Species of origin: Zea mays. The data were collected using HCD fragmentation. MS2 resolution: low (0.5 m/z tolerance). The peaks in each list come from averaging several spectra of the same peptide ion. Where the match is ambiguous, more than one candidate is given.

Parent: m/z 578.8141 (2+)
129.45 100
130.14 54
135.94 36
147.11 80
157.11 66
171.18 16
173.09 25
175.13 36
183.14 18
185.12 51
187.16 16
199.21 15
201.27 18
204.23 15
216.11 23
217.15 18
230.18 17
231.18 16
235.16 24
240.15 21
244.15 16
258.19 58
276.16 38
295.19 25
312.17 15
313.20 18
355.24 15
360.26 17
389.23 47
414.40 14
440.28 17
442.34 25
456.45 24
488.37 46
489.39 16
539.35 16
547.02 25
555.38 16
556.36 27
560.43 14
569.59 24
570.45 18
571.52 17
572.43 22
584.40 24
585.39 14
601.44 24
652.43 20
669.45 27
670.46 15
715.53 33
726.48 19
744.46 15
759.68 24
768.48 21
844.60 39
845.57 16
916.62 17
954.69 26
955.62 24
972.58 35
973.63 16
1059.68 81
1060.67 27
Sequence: PSQENIVLEK [99%]
Bond coverage: 9 of 9
Peaks accounted for: 147.11 y1 | 157.11 a2 | 185.12 b2 | 276.16 y2 | 295.19 b3-H2O | 313.20 b3 | 389.23 y3 | 442.34 b4 | 488.37 y4 | 489.39 y4+i | 539.35 b5-NH3 | 556.36 b5 | 584.40 y5-NH3 | 601.44 y5 | 652.43 b6-NH3 | 669.45 b6 | 670.46 b6+i | 715.53 y6 | 768.48 b7 | 844.60 y7 | 845.57 y7+i | 972.58 y8 | 973.63 y8+i | 1059.68 y9 | 1060.67 y9+i